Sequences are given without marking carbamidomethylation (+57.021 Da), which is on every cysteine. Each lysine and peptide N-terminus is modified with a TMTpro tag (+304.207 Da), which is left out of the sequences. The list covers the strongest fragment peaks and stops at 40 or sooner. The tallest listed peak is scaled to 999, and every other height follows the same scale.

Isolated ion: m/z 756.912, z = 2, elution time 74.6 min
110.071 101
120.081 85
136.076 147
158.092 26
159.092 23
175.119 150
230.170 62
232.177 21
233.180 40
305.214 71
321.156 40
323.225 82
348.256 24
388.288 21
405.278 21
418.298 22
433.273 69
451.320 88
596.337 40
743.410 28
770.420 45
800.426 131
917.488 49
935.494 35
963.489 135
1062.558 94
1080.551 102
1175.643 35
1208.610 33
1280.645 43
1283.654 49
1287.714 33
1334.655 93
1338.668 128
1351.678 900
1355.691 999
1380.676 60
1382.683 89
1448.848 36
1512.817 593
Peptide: QYFGYVLYR
Certainty: 99%
Also possible: none in contention
Modified residues: only the fixed ones
Molecular formula: C68[13C]7H106N14[15N]2O17
Theoretical neutral mass: 1511.8097 Da
Matched intensity: 39%
Bonds covered: 8 of 8
From protein: Beta-galactosidase (Glb1, A6I3N5)
Order not fixed by the main ion series: none
Marked peaks:
110.071 101 ?
120.081 85 Imm-F
136.076 147 Imm-Y
158.092 26 y1-NH3
159.092 23 ?
175.119 150 y1
230.170 62 ?
232.177 21 ?
233.180 40 ?
305.214 71 intact tag
321.156 40 y2-NH3
323.225 82 ?
348.256 24 ?
388.288 21 ?
405.278 21 a1
418.298 22 ?
433.273 69 b1
451.320 88 ?
596.337 40 b2
743.410 28 b3
770.420 45 y6
800.426 131 b4
917.488 49 y7
935.494 35 a5
963.489 135 b5
1062.558 94 b6
1080.551 102 y8
1175.643 35 b7
1208.610 33 ?
1280.645 43 ?
1283.654 49 ?
1287.714 33 ?
1334.655 93 ?
1338.668 128 ?
1351.678 900 ?
1355.691 999 ?
1380.676 60 ?
1382.683 89 ?
1448.848 36 ?
1512.817 593 p

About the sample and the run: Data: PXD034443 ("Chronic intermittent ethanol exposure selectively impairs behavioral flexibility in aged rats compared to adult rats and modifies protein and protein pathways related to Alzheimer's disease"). The sample is from Rattus norvegicus. Digested with trypsin. Instrument = Q Exactive HF.